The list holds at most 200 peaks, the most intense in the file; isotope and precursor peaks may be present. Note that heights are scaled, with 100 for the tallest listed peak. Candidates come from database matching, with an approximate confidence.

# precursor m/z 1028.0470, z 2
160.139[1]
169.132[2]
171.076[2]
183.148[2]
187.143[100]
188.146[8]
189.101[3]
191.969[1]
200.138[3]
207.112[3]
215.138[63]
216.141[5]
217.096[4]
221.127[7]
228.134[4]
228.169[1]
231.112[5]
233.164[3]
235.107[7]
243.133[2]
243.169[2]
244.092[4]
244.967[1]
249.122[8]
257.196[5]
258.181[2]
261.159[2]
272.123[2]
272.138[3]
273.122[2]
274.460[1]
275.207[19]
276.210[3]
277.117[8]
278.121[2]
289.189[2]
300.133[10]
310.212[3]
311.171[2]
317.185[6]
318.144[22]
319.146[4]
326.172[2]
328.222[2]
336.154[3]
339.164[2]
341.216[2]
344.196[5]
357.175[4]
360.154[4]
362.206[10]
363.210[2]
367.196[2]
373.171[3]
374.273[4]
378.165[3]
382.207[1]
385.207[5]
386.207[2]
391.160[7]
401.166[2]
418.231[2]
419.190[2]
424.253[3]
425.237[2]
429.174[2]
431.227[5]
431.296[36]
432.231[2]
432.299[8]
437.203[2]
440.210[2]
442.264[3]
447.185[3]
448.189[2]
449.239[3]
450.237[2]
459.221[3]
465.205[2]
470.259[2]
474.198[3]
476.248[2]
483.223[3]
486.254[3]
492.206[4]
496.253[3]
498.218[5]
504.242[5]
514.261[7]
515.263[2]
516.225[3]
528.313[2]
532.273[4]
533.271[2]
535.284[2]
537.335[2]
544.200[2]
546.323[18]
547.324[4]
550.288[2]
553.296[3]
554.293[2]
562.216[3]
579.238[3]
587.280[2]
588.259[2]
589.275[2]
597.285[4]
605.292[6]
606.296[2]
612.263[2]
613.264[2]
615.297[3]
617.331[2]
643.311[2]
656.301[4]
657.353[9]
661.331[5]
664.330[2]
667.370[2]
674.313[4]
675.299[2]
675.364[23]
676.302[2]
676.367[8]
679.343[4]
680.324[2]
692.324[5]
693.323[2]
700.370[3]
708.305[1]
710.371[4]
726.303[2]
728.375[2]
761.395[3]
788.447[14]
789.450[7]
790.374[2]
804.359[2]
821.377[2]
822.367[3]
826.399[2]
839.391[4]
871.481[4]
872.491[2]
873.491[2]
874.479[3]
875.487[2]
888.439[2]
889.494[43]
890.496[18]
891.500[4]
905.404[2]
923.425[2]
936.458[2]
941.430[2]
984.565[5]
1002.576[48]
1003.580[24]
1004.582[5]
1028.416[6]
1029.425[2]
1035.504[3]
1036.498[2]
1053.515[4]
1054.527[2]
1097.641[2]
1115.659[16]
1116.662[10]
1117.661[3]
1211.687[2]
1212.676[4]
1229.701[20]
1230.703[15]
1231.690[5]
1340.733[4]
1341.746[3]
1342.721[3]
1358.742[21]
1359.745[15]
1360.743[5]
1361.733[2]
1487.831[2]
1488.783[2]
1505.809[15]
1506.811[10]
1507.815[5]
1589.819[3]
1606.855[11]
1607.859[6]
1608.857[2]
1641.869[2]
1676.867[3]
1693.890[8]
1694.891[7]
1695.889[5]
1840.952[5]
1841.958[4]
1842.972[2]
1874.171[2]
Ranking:
1. TIFSTFENIITIEDGVKK, 0.99
Molecular formula: C94H151N21O30 | Theoretical neutral mass: 2054.0936 Da | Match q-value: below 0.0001 | Protein: 1-deoxy-D-xylulose-5-phosphate synthase (dxs, A5FJQ7) | Position in protein: 520-537 | Neutral mass: 2054.079 Da
Peak labels: {"187.143": "a2", "188.146": "a2 isotope", "200.138": "int NI-CO", "207.112": "int FS-CO", "215.138": "b2", "216.141": "b2 isotope", "217.096": "int FS-H2O", "221.127": "int TF-CO", "228.134": "int NI", "228.169": "int VK", "231.112": "int TF-H2O", "233.164": "int IF-CO", "235.107": "int FS", "243.133": "int IE", "244.092": "int EN", "249.122": "int TF", "257.196": "y2-H2O", "258.181": "y2-NH3", "261.159": "int IF", "272.123": "int DGV", "275.207": "y2", "276.210": "y2 isotope", "277.117": "int FE", "278.121": "int FE isotope", "310.212": "int IIT-H2O", "318.144": "int FST-H2O", "319.146": "int FST-H2O isotope", "328.222": "int IIT", "336.154": "int FST", "339.164": "int ENI-H2O", "341.216": "int NII", "344.196": "b3-H2O", "357.175": "int ENI", "360.154": "int TFE-H2O", "362.206": "b3", "363.210": "b3 isotope", "374.273": "y3", "378.165": "int TFE", "391.160": "int FEN", "401.166": "int EDGV", "431.227": "b4-H2O", "431.296": "y4", "432.231": "b4-H2O isotope", "432.299": "y4 isotope", "442.264": "int NIIT", "449.239": "b4", "470.259": "int ENII", "483.223": "int FSTF", "492.206": "int TFEN", "504.242": "int FENI", "528.313": "y5-H2O", "532.273": "b5-H2O", "533.271": "b5-H2O isotope", "546.323": "y5", "547.324": "y5 isotope", "550.288": "b5", "657.353": "y6-H2O", "675.364": "y6", "676.367": "y6 isotope", "679.343": "b6-H2O", "788.447": "y7", "789.450": "y7 isotope", "826.399": "b7", "871.481": "y8-H2O", "872.491": "y8-H2O isotope", "873.491": "y8-H2O 2nd isotope", "889.494": "y8", "890.496": "y8 isotope", "891.500": "y8 2nd isotope", "984.565": "y9-H2O", "1002.576": "y9", "1003.580": "y9 isotope", "1004.582": "y9 2nd isotope", "1035.504": "b9-H2O", "1036.498": "b9-H2O isotope", "1053.515": "b9", "1054.527": "b9 isotope", "1097.641": "y10-H2O", "1115.659": "y10", "1116.662": "y10 isotope", "1117.661": "y10 2nd isotope", "1211.687": "y11-H2O", "1212.676": "y11-NH3", "1229.701": "y11", "1230.703": "y11 isotope", "1340.733": "y12-H2O", "1341.746": "y12-H2O isotope", "1358.742": "y12", "1359.745": "y12 isotope", "1360.743": "y12 2nd isotope", "1488.783": "y13-NH3", "1505.809": "y13", "1506.811": "y13 isotope", "1507.815": "y13 2nd isotope", "1589.819": "y14-NH3", "1606.855": "y14", "1607.859": "y14 isotope", "1608.857": "y14 2nd isotope", "1676.867": "y15-NH3", "1693.890": "y15", "1694.891": "y15 isotope", "1695.889": "y15 2nd isotope", "1840.952": "y16", "1841.958": "y16 isotope", "1842.972": "y16 2nd isotope"}

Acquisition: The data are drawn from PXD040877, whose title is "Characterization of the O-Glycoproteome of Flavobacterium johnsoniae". The sample derives from Flavobacterium johnsoniae UW101. Recorded for this sample: strain: UW101; material: soluble fraction; extract: SDS-PAGE gel bands, trypsin digest. Digestion enzyme: trypsin. Source instrument: Orbitrap Fusion Lumos.